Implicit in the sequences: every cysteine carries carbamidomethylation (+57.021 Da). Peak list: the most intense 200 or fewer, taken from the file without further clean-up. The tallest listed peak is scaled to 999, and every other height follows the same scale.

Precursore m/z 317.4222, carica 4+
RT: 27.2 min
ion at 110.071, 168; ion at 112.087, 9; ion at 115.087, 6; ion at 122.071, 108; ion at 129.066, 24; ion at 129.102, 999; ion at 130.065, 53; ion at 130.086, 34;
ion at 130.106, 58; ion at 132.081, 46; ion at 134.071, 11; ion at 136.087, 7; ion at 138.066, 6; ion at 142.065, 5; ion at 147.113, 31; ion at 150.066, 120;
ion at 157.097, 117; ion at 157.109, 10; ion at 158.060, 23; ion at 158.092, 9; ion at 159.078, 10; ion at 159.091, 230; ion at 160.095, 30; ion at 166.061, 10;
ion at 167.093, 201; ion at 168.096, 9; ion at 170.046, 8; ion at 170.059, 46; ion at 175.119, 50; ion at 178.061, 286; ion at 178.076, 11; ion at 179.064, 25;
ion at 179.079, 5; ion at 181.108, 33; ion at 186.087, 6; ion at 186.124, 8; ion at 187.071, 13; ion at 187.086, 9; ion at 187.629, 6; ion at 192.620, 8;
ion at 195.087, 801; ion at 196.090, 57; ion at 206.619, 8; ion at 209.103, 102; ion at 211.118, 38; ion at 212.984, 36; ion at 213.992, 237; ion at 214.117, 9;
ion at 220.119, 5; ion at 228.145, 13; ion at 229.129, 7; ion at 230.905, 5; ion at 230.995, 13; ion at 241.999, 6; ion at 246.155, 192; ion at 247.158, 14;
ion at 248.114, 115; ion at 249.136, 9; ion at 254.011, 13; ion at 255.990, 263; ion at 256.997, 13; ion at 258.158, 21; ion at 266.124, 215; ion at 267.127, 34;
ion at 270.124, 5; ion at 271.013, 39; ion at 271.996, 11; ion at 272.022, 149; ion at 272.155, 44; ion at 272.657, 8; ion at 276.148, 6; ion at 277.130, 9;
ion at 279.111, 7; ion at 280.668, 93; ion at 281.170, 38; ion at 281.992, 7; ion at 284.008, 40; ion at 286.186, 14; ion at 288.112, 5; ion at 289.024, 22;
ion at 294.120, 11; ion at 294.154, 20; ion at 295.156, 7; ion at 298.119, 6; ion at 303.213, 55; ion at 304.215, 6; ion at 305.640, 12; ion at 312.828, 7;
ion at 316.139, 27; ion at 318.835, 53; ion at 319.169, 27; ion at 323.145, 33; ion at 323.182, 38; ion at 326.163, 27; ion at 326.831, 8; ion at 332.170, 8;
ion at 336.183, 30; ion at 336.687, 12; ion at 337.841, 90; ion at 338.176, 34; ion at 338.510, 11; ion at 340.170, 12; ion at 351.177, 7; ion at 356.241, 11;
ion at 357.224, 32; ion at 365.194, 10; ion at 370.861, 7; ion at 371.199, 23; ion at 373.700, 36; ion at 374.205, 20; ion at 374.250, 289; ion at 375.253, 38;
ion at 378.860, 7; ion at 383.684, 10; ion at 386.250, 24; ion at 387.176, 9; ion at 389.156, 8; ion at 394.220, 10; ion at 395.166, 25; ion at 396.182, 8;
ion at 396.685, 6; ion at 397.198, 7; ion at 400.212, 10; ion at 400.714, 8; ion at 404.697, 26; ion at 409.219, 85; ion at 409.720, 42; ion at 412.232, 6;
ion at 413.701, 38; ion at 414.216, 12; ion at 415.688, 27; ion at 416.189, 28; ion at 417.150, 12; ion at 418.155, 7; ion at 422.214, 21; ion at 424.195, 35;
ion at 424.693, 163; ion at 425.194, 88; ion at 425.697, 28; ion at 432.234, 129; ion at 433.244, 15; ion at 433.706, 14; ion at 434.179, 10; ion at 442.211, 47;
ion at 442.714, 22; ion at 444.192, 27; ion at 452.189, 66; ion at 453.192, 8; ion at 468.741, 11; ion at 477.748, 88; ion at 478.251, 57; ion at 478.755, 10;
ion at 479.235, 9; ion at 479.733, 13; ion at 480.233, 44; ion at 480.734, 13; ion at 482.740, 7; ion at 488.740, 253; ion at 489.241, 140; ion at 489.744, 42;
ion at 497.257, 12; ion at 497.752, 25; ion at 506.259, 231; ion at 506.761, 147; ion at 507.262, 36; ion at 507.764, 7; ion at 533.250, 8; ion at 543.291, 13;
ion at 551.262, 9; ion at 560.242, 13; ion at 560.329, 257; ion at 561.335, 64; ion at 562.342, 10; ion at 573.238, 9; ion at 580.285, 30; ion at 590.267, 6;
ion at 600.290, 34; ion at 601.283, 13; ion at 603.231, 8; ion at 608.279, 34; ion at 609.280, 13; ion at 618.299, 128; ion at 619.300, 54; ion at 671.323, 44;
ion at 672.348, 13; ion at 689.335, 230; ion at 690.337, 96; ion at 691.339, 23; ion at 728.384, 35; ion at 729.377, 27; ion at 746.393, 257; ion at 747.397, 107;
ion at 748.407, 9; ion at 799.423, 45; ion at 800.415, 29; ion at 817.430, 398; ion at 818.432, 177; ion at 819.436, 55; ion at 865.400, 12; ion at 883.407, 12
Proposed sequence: VGVGHAGEWARK (prob. 99%)
PTMs: none
Elemental formula: C56H87N19O15
Intensity explained: 62%
Source protein: DNA-3-methyladenine glycosylase (MPG, P29372)
Location: 262-273
Residues the ladder does not order: V1-G2, G7-E8
Fragment ions:
147.11	y1
303.21	y2
374.25	y3
187.63	y3++
560.33	y4
280.67	y4++
746.39	y6
373.70	y6++
817.43	y7
409.22	y7++
477.75	y8++
506.26	y9++
337.84	y9+++
370.86	y10+++
157.10	b2
482.74	b10++
130.09	y1-NH3
286.19	y2-NH3
356.24	y3-H2O
357.22	y3-NH3
272.16	y4-NH3++
672.35	y5-NH3
336.18	y5-H2O++
728.38	y6-H2O
799.42	y7-H2O
400.21	y7-H2O++
468.74	y8-H2O++
497.26	y9-H2O++
432.23	b5-H2O
689.34	b8-H2O
129.10	a2
129.07	AG internal
159.08	GE-CO internal
167.09	GH-CO internal
181.11	HA-CO internal
187.07	GE internal
195.09	GH internal
209.10	HA internal
214.12	GVG internal
228.15	AR internal
266.12	GHA internal
294.15	VGH internal
323.15	GHAG internal
351.18	GVGH internal
365.19	VGHA internal
395.17	HAGE internal
110.07	Imm-H
112.09	Imm-R-NH3
159.09	Imm-W
130.11	a2 isotope
160.10	Imm-W isotope
168.10	GH-CO internal isotope
196.09	GH internal isotope
267.13	GHA internal isotope
272.66	y4-NH3++ isotope
281.17	y4++ isotope
295.16	VGH internal isotope
304.22	y2 isotope
336.69	y5-H2O++ isotope
338.18	y9+++ isotope
338.51	y9+++ 2nd isotope
374.21	y6++ isotope
375.25	y3 isotope
400.71	y7-H2O++ isotope
409.72	y7++ isotope
478.25	y8++ isotope
478.76	y8++ 2nd isotope
506.76	y9++ isotope
507.26	y9++ 2nd isotope
507.76	y9++ 3rd isotope
561.34	y4 isotope
562.34	y4 2nd isotope
690.34	b8-H2O isotope
691.34	b8-H2O 2nd isotope
747.40	y6 isotope
748.41	y6 2nd isotope
818.43	y7 isotope
819.44	y7 2nd isotope

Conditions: Sample origin: Homo sapiens. Protease used: trypsin. Fragmented using HCD.